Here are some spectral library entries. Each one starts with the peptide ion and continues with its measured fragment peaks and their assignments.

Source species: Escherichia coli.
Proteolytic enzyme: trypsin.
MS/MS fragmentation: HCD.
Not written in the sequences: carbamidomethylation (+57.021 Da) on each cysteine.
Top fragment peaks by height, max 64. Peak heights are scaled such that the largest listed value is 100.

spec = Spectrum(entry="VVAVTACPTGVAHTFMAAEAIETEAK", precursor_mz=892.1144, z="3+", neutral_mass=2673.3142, mz=[159.092, 171.113, 171.149, 173.129, 175.119, 185.165, 199.144, 201.123, 214.098, 218.150, 226.832, 226.864, 230.114, 254.151, 270.181, 272.160, 274.187, 325.185, 328.187, 329.180, 330.060, 341.257, 348.070, 353.217, 369.249, 410.027, 424.253, 428.037, 448.242, 508.004, 577.283, 633.345, 639.323, 761.406, 769.419, 842.908, 893.953, 961.485, 978.483, 987.486, 989.523, 1017.518, 1020.535, 1032.519, 1067.509, 1083.516, 1103.030, 1103.518, 1131.599, 1153.073, 1153.549, 1163.552, 1175.570, 1176.538, 1196.522, 1203.084, 1238.602, 1277.608, 1310.633, 1343.599, 1357.625, 1411.680, 1548.726, 1619.769], ab=[9, 18, 68, 13, 12, 10, 63, 14, 9, 12, 25, 24, 37, 9, 70, 8, 18, 9, 12, 9, 26, 11, 8, 8, 9, 25, 8, 82, 11, 90, 13, 9, 100, 9, 14, 23, 13, 10, 8, 42, 8, 13, 10, 12, 28, 18, 22, 28, 8, 8, 54, 9, 15, 9, 9, 14, 31, 30, 13, 11, 13, 14, 11, 13], label=["", "VA internal", "a_2", "", "", "", "b_2", "y_2-NH3", "", "y_2", "", "", "", "AVT-H2O internal", "b_3", "AVT internal", "", "", "", "y_3-H2O", "", "a_4", "", "", "b_4", "", "", "", "y_4", "", "y_5", "", "", "y_7", "", "", "", "y_9", "y_19-H2O++", "y_19++", "", "", "", "y_10", "y_20++", "", "y_21++", "", "", "", "y_22++", "y_11", "", "", "", "y_23++", "y_24++", "", "y_12", "", "", "y_13", "y_14", "y_15"])
Posterior probability: 0.99

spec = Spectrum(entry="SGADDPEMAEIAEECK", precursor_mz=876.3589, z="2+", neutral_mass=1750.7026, mz=[169.098, 171.077, 175.119, 187.072, 211.145, 213.088, 216.098, 226.819, 226.856, 227.103, 230.114, 244.094, 302.100, 307.144, 312.049, 329.185, 330.060, 331.127, 410.026, 418.178, 428.037, 428.146, 436.188, 446.152, 508.003, 565.230, 579.760, 622.333, 622.765, 623.251, 636.268, 653.786, 672.259, 705.051, 710.419, 710.921, 749.347, 803.295, 818.908, 826.903, 827.380, 827.901, 854.365, 860.413, 878.389, 949.430, 953.005, 975.027, 985.372, 1024.004, 1024.542, 1059.978, 1080.480, 1129.630, 1143.429, 1191.505, 1209.500, 1227.485, 1244.561, 1245.496, 1306.566, 1325.459, 1421.561, 1536.620], ab=[8, 7, 11, 7, 7, 6, 18, 8, 52, 9, 18, 6, 7, 12, 16, 10, 43, 15, 30, 6, 90, 7, 8, 17, 98, 10, 6, 6, 26, 58, 28, 19, 7, 9, 18, 22, 18, 6, 8, 9, 9, 13, 7, 6, 19, 31, 6, 15, 6, 12, 6, 6, 20, 9, 23, 6, 12, 13, 9, 100, 57, 15, 6, 6], label=["", "", "", "", "", "", "b_3", "", "", "", "", "GAD internal", "ADD internal", "y_2", "", "", "", "b_4", "", "y_3-H2O", "", "b_5-H2O", "y_3", "b_5", "", "y_4", "", "", "", "", "y_5", "y_11++", "b_7", "", "", "", "y_6", "b_8", "", "", "", "", "", "", "y_7", "y_8", "", "", "b_10-H2O", "", "", "", "y_9", "", "", "y_10-H2O", "y_10", "", "", "", "y_11", "", "", "y_13"])
Posterior probability: 0.99

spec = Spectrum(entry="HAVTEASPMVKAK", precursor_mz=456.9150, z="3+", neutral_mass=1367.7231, mz=[153.103, 175.119, 178.073, 181.109, 201.105, 209.103, 216.028, 218.150, 226.855, 228.172, 229.101, 232.082, 290.162, 308.173, 328.203, 330.060, 337.207, 345.549, 346.247, 348.070, 353.881, 355.175, 359.556, 365.560, 378.205, 378.896, 380.723, 386.212, 386.539, 391.209, 392.215, 396.691, 398.219, 405.698, 407.720, 408.231, 409.220, 414.703, 424.874, 428.038, 432.219, 445.312, 461.177, 462.714, 496.279, 502.697, 511.702, 520.250, 520.708, 527.302, 538.262, 551.685, 576.353, 581.301, 591.290, 609.298, 654.285, 673.408, 678.318, 696.328, 760.441, 810.389, 828.397, 979.417], ab=[3, 20, 4, 4, 6, 17, 8, 6, 23, 4, 6, 10, 5, 7, 4, 10, 31, 16, 8, 14, 12, 4, 59, 26, 5, 13, 3, 4, 9, 8, 65, 8, 16, 94, 5, 4, 6, 100, 18, 3, 4, 13, 7, 5, 4, 13, 38, 8, 26, 5, 29, 6, 19, 5, 6, 25, 6, 38, 10, 8, 5, 16, 18, 6], label=["", "", "", "a_2", "", "b_2", "", "y_2", "", "", "", "", "b_3-H2O", "b_3", "", "", "y_6++", "", "y_3", "", "", "", "", "", "", "", "y_7++", "", "", "b_4-H2O", "", "", "", "", "", "", "b_4", "", "", "", "", "y_4", "", "b_9++", "", "", "", "b_5-H2O", "", "PMVKA internal", "b_5", "", "y_5", "a_6", "b_6-H2O", "b_6", "", "y_6", "b_7-H2O", "b_7", "y_7", "", "", ""])
Posterior probability: 0.99

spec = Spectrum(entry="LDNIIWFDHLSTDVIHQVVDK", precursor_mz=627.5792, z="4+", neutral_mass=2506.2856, mz=[157.134, 159.092, 171.113, 173.129, 175.119, 183.113, 183.149, 185.164, 199.181, 200.140, 201.124, 213.160, 226.848, 227.176, 228.135, 229.119, 230.078, 262.142, 343.160, 363.202, 365.194, 373.687, 377.198, 410.026, 411.222, 419.744, 428.036, 456.245, 460.285, 498.280, 508.005, 514.237, 583.626, 583.953, 585.295, 588.339, 589.279, 609.327, 621.312, 644.316, 646.998, 647.664, 676.310, 684.692, 686.840, 725.398, 729.350, 745.906, 746.372, 747.350, 803.922, 822.342, 826.387, 860.434, 875.418, 876.951, 897.446, 921.413, 969.986, 1020.492, 1026.524, 1072.610, 1240.664, 1241.650], ab=[5, 10, 5, 5, 6, 11, 6, 5, 10, 15, 18, 5, 100, 6, 9, 15, 16, 6, 25, 6, 5, 10, 5, 10, 6, 5, 21, 7, 5, 5, 17, 6, 8, 5, 5, 7, 12, 5, 6, 9, 11, 6, 17, 10, 7, 14, 5, 11, 22, 31, 10, 6, 7, 14, 8, 23, 6, 19, 23, 25, 18, 9, 6, 8], label=["", "immonium W", "", "", "", "", "", "", "", "", "a_2", "", "", "", "", "b_2", "", "y_2", "b_3", "y_6++", "HQV internal", "", "", "", "", "y_7++", "", "b_4", "y_4", "", "", "", "", "", "", "y_5", "", "", "", "", "y_16+++", "", "", "y_17+++", "", "y_6", "", "y_13++", "", "", "", "", "", "", "", "y_15++", "", "", "y_16++", "", "y_17++", "", "y_11", ""])
Posterior probability: 0.99